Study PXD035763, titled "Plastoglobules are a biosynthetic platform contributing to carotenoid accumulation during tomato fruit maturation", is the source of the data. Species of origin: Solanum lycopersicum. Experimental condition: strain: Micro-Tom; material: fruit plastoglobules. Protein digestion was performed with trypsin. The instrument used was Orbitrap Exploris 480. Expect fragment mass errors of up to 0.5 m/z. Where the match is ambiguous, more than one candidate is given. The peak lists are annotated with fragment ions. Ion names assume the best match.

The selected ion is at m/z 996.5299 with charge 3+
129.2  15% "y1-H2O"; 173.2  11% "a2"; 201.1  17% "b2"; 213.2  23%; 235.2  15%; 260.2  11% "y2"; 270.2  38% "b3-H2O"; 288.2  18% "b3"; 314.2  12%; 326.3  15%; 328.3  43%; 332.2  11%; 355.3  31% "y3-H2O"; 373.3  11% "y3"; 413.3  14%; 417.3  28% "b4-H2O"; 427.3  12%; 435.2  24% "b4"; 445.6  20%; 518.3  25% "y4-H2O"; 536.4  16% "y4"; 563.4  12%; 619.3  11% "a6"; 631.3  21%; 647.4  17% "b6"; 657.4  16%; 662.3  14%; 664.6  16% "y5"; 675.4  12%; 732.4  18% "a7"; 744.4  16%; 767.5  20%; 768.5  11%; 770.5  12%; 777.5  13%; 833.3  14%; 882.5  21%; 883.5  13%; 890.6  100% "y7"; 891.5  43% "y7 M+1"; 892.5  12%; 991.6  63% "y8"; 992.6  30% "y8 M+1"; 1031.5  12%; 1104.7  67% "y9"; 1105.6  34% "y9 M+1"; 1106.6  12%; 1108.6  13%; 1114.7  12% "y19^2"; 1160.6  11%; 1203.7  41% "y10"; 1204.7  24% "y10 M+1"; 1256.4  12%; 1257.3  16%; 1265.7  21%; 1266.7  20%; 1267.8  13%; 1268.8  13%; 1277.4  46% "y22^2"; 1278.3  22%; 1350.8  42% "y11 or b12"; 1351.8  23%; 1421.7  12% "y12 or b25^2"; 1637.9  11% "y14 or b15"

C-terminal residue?
It is lysine (K).

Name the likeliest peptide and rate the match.
ISSM(ox)PDITFTIKDTAFVLTPEQYILK (0.99)